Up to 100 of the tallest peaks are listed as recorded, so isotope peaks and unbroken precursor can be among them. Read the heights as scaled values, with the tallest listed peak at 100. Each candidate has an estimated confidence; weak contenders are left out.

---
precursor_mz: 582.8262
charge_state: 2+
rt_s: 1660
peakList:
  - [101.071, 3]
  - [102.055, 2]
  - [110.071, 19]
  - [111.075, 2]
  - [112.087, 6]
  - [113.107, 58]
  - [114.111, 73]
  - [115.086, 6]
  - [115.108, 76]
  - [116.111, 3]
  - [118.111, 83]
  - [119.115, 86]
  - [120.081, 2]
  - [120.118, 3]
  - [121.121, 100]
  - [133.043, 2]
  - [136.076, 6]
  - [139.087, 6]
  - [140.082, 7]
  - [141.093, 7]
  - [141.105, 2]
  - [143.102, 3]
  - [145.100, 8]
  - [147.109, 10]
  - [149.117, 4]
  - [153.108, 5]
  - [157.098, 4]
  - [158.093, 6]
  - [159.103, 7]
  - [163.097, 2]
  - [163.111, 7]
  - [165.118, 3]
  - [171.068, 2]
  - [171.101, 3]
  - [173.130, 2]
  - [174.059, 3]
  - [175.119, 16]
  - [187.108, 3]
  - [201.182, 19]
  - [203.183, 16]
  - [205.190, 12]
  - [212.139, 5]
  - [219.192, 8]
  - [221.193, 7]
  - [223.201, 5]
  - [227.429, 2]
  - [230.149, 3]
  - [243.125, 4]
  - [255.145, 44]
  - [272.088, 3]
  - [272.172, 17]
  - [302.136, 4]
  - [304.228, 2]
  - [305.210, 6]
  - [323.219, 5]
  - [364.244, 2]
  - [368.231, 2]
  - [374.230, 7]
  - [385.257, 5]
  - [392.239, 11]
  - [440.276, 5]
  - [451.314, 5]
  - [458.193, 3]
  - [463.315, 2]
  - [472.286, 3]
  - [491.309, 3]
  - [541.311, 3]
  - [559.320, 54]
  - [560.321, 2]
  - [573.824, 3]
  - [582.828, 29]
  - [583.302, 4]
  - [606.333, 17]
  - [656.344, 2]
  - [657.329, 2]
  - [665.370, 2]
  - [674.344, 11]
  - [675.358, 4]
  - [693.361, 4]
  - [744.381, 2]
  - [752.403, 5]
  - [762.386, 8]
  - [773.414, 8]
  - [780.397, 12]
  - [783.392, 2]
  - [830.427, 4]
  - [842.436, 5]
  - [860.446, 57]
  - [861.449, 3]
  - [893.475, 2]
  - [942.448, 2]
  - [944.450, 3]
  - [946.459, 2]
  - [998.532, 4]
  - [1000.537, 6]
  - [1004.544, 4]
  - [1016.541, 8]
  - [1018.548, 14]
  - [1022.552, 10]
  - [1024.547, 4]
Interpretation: (itraq8)-SVDSSLPR (near certain, 99%)
Modified residues: an iTRAQ 8-plex tag on the N-terminus | Molecular formula: C42[13C]7H85N14[15N]O17 | Monoisotopic mass: 1163.6453 Da | Explained intensity: 67% | Bonds covered: 7 of 7 | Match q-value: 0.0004 | Measured neutral mass: 1163.638 Da | Order taken from the database: none
Interpreted peaks: y1 = 175.119, y2 = 272.172, y3 = 385.257, y4 = 472.286, y5 = 559.320, y6 = 674.344, y7 = 773.414, b1 = 392.239, b2 = 491.309, b3 = 606.333, b4 = 693.361, b5 = 780.397, b6 = 893.475, y1-17 = 158.093, y2-17 = 255.145, y3-17 = 368.231, y5-18 = 541.311, y6-18 = 656.344, y6-17 = 657.329, b4-18 = 675.358, b5-18 = 762.386, a1 = 364.244, a2 = 463.315, a4 = 665.370, a5 = 752.403, precursor-18^2 = 573.824, precursor^2 = 582.828, internal-VDS = 302.136, imm. R-17 = 112.087, whole tag = 305.210, reporter ion = 113.107, reporter ion = 114.111, reporter ion = 115.108, reporter ion = 116.111, reporter ion = 118.111, reporter ion = 119.115, reporter ion = 120.118, reporter ion = 121.121, y5 iso1 = 560.321

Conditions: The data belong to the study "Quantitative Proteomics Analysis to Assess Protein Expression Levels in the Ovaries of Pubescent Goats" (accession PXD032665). The biological material was derived from Capra hircus. Conditions of this sample: strain: Anhui white goat; material: ovary; itraq mix: prepubertal and pubertal ovaries. Proteins were digested with trypsin. MS/MS acquired on Q Exactive HF.